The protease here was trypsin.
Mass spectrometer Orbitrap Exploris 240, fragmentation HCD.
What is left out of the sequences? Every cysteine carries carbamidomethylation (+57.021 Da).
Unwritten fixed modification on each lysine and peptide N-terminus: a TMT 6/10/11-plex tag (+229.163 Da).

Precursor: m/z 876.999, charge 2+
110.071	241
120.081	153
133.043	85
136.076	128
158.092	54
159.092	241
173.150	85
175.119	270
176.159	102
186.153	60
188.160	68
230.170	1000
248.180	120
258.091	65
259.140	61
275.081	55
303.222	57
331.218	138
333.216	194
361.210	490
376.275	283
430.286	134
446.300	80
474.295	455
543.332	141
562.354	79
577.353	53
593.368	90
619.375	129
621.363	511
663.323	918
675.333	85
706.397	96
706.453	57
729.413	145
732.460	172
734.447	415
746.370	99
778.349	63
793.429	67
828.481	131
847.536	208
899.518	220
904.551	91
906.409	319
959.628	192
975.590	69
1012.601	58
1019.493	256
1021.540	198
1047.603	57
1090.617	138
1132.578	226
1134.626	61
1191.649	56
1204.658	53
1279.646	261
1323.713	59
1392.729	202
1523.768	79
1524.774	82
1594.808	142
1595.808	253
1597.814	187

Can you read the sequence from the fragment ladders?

The precursor m/z of 876.999 at charge 2+ translates to a neutral mass of 1751.983 Da.

y ions in order from the C-terminus, measured from water plus a proton (19.018):
y1 376.275: +357.257 = K(+229.16)
y2 562.354: +186.079 = W
y3 619.375: +57.021 = G
y4 732.460: +113.085 = L/I
y ion 1047.603: +315.143 = an unresolved gap
y ion 1323.713: +276.110 = maybe E + F; order not shown
MH+ minus the last y ion: 429.28 = maybe L/I + S, or T + V, after taking off the terminal +229.16; order not shown

With a proton (1.007) as the starting point, the b ladder from the N-terminus reads:
b1 331.218: +330.211 = T with the terminal +229.16
b2 430.286: +99.068 = V
b3 577.353: +147.067 = F
b4 706.397: +129.044 = E
b5 793.429: +87.032 = S
b7 1021.540: +228.111 = maybe D + L/I, or E + V, or M + P; order not shown
b8 1134.626: +113.086 = L/I
b9 1191.649: +57.023 = G
The last b ion falls 543.33 short of MH+ minus water, which corresponds to maybe K(+229.16) + W; order not shown

Together the steps give TVFES[228.111 Da]LGWK, with each open stretch written as its mass. L is written for L/I.

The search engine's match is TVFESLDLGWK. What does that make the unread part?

228.111: LD, 228.111 by calculation
Its calculated mass is 1751.986 Da, and the precursor gives 1751.983.

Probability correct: 0.99
Labelled peaks:
mz,ion
376.275,y1
562.354,y2
619.375,y3
732.460,y4
1047.603,y7
1323.713,y9
331.218,b1
430.286,b2
577.353,b3
706.397,b4
793.429,b5
1021.540,b7
1134.626,b8
1191.649,b9
303.222,a1
120.081,Imm-F
159.092,Imm-W
230.170,whole tag